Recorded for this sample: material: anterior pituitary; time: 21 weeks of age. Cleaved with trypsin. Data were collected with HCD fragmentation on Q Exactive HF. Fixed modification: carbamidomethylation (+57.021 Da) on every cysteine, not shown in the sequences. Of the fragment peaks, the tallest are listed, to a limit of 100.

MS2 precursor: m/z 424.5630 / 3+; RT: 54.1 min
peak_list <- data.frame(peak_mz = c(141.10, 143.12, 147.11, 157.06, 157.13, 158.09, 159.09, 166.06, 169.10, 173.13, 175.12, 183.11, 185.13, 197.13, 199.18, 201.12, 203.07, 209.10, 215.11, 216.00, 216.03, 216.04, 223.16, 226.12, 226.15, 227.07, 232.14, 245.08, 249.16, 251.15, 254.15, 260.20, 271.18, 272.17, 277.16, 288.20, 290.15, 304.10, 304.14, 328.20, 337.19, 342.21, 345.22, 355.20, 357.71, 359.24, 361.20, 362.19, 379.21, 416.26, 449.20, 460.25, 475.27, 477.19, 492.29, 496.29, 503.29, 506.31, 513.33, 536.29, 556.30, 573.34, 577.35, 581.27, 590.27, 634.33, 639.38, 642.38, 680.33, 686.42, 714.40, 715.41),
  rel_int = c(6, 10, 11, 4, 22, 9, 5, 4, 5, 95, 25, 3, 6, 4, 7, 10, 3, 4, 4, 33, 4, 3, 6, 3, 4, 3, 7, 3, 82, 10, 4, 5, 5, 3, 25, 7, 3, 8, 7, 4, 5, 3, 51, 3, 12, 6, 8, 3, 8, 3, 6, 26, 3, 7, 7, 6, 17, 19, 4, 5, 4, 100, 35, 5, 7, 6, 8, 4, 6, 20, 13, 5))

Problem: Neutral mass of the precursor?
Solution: The m/z less the proton mass (1.00728), all multiplied by 3, is 1270.667 Da.

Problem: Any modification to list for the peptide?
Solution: Negative.

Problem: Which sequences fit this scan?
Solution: SIEDIHAFAIR (prob. 0.99)

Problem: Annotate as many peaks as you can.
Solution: 175.12 y1 | 288.20 y2 | 359.24 y3 | 506.31 y4 | 577.35 y5 | 714.40 y6 | 357.71 y6++ | 536.29 y9++ | 201.12 b2 | 158.09 y1-NH3 | 271.18 y2-NH3 | 342.21 y3-NH3 | 183.11 b2-H2O | 173.13 a2 | 290.15 AFA internal
Looks chimeric with: QHLLFMSQIR [z=3] - 379.21 b3 | 416.26 y3 | 492.29 b4 | 503.29 y4 | 634.33 y5